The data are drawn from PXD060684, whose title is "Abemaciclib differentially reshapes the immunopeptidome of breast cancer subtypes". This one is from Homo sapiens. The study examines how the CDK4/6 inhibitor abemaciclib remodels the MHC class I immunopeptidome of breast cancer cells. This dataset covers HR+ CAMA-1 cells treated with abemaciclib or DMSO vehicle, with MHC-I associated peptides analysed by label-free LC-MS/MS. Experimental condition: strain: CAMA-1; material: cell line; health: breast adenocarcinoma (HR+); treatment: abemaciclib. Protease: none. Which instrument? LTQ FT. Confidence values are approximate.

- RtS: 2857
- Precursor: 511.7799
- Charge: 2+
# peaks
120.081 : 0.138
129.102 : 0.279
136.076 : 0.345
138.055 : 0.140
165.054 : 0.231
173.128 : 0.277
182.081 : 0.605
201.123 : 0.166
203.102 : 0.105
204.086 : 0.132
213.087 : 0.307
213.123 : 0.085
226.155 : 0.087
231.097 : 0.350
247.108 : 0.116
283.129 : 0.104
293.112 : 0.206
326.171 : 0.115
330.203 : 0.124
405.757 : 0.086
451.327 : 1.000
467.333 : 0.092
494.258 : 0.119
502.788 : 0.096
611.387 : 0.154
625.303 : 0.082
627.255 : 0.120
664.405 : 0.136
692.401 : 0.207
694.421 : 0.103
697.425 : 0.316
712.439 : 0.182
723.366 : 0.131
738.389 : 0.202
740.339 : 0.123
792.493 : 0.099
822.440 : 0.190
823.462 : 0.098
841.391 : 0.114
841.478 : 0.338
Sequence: KAQVALTEY
Assignment confidence: fairly high, 90%
Modifications: none | Monoisotopic mass: 1021.5444 Da | Error: +0.8 ppm | Intensity explained: 26% | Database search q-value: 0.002 | Protein: Nuclear receptor subfamily 2 group F member 6 (NR2F6, P10588) | Organism: Homo sapiens | Order taken from the database: K1-L6
Peak assignments:
  182.081 y1
  136.076 immonium Y
  841.478 b8
  293.112 y2-H2O
  712.439 b7
  611.387 b6
  694.421 b7-H2O
  823.462 b8-H2O